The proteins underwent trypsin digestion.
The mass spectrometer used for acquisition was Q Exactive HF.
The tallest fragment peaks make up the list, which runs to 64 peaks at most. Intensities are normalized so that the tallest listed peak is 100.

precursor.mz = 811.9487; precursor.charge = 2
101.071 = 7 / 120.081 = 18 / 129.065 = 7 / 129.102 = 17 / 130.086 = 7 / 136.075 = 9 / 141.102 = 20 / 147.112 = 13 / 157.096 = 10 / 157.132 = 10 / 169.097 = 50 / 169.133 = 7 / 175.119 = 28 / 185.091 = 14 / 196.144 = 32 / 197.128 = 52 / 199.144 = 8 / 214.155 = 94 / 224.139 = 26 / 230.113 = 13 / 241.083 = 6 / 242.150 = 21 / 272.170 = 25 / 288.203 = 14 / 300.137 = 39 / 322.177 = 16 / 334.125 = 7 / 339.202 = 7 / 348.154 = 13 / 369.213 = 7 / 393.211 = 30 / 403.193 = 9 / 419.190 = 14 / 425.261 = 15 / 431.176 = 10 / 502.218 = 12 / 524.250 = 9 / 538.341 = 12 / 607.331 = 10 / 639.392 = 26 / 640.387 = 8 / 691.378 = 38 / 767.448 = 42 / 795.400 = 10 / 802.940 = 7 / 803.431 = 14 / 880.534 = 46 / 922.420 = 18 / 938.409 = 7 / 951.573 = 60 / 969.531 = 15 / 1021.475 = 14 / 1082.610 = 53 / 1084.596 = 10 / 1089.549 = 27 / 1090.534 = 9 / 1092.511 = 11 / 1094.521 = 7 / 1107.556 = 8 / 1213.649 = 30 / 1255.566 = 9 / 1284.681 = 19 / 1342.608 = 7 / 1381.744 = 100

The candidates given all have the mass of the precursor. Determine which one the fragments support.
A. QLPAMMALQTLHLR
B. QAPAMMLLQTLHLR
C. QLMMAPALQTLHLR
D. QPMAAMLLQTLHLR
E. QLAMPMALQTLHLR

It's A: QLPAMMALQTLHLR. Number of matched b and y ions: 16 for A, 7 for B, 11 for C, 7 for D and 12 for E.

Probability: 0.99
Interpreted peaks: 175.119 = y_1 | 288.203 = y_2 | 425.261 = y_3 | 538.341 = y_4 | 639.392 = y_5 | 767.448 = y_6 | 880.534 = y_7 | 951.573 = y_8 | 1082.610 = y_9 | 1213.649 = y_10 | 607.331 = y_10^2 | 1284.681 = y_11 | 1381.744 = y_12 | 691.378 = y_12^2 | 242.150 = b_2 | 339.202 = b_3 | 224.139 = b_2-H2O | 322.177 = b_3-NH3 | 393.211 = b_4-NH3 | 524.250 = b_5-NH3 | 101.071 = a_1 | 214.155 = a_2 | 802.940 = prec-H2O^2 | 803.431 = prec-NH3^2 | 141.102 = internal PA-CO | 169.097 = internal PA | 230.113 = internal QT | 300.137 = internal PAM | 334.125 = internal AMM | 431.176 = internal PAMM | 502.218 = internal PAMMA